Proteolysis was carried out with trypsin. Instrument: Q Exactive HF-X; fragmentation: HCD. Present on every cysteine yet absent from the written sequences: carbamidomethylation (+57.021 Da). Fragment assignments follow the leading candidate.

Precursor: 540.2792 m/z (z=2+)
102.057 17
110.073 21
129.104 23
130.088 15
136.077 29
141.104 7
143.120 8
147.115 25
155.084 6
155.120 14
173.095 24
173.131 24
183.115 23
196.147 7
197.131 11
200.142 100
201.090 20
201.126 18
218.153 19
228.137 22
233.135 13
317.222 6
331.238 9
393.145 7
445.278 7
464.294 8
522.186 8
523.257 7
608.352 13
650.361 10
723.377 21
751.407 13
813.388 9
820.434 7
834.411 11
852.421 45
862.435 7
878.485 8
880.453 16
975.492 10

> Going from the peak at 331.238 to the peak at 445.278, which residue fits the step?
The gap is 114.040, which matches asparagine (N), residue mass 114.043.

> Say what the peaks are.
[(102.057, "Imm-E"), (129.104, "y1-H2O"), (130.088, "y1-NH3"), (136.077, "Imm-Y"), (147.115, "y1"), (200.142, "a2"), (201.126, "y2-NH3"), (218.153, "y2"), (228.137, "b2"), (331.238, "y3"), (393.145, "int DYN"), (445.278, "y4"), (522.186, "int EDYN"), (608.352, "y5"), (723.377, "y6"), (834.411, "y7-H2O"), (852.421, "y7")]

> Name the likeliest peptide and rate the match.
{"NLEDYNIAK": 0.99}
Likely also present: AEETGEFGLK/2 at m/z 540.77, with b2 201.090, y3 317.222, y4 464.294, y6 650.361, y7 751.407, y8 880.453